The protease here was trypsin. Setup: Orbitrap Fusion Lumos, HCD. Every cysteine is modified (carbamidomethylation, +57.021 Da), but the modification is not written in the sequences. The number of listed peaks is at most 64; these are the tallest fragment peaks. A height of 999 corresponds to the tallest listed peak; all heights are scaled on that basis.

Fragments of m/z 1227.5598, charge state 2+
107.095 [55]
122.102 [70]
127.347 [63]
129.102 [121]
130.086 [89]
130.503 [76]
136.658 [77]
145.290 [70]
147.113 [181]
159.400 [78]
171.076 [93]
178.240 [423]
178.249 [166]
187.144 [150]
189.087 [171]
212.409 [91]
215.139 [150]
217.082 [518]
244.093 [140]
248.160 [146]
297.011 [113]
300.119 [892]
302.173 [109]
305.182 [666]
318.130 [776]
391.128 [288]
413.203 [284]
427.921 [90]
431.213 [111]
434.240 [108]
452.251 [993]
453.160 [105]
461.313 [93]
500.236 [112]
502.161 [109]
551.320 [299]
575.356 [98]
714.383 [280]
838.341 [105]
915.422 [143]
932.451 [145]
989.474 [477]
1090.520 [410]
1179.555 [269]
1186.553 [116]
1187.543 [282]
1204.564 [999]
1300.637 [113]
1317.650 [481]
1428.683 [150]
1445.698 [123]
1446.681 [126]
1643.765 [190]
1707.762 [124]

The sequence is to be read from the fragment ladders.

The precursor m/z of 1227.5598 at charge 2+ translates to a neutral mass of 2453.105 Da.

Stepping through the y ions from the C-terminus, beginning from water plus a proton (19.018):
y1 147.113: +128.095 = K
y2 248.160: +101.047 = T
y3 305.182: +57.022 = G
y4 452.251: +147.069 = F
y5 551.320: +99.069 = V
y6 714.383: +163.063 = Y
y 932.451: +218.068 = a gap that could be A + M(+15.99), or M + S
y 989.474: +57.023 = G
y 1090.520: +101.046 = T
y 1204.564: +114.044 = N
y 1317.650: +113.086 = L/I
y 1445.698: +128.048 = Q
y 1707.762: +262.064 = a gap that could be D + M(+15.99), or M + M
Delta mass, final y ion to intact peptide (MH+): 746.35 = a gap, left open

b series, N-terminal end first, starting from the mass of a proton (1.007):
b2 217.082: +216.075 = a gap that could be D + T, or E + S
b3 318.130: +101.048 = T
b4 431.213: +113.083 = L/I

Joining the ladders at b 431.213 and y 1707.762: 316.14 = a gap that could be C(+57.02) + R

The steps fix (216.075 Da)TL(316.14 Da)(262.064 Da)QLNTG(218.068 Da)YVFGTK, where a mass stands for residues that they leave open. Leu and Ile weigh the same, so both are written L.

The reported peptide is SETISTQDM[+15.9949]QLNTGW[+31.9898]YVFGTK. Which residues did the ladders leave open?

SE weighs 216.075, for the gap of 216.075.
STQ weighs 316.138, for the gap of 316.14.
DM[+15.9949] weighs 262.062, for the gap of 262.064.
W[+31.9898] weighs 218.069, for the gap of 218.068.
The whole peptide comes to 2453.106 Da, against 2453.105 measured.

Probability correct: 90%
Identified fragments:
y(1)-18: 129.102
y(1)-17: 130.086
y(1): 147.113
int TI-28: 187.144
a(2): 189.087
int TI: 215.139
b(2): 217.082
int QD: 244.093
y(2): 248.160
b(3)-18: 300.119
int TIS: 302.173
y(3): 305.182
b(3): 318.130
int QDM[+15.9949]: 391.128
b(4)-18: 413.203
b(4): 431.213
y(4)-18: 434.240
y(4): 452.251
b(5)-18: 500.236
y(5): 551.320
y(6): 714.383
y(7)-17: 915.422
y(7): 932.451
y(8): 989.474
y(9): 1090.520
y(10)-18: 1186.553
y(10)-17: 1187.543
y(10): 1204.564
y(11): 1317.650
y(12)-17: 1428.683
y(12): 1445.698
y(14)-64: 1643.765
y(14): 1707.762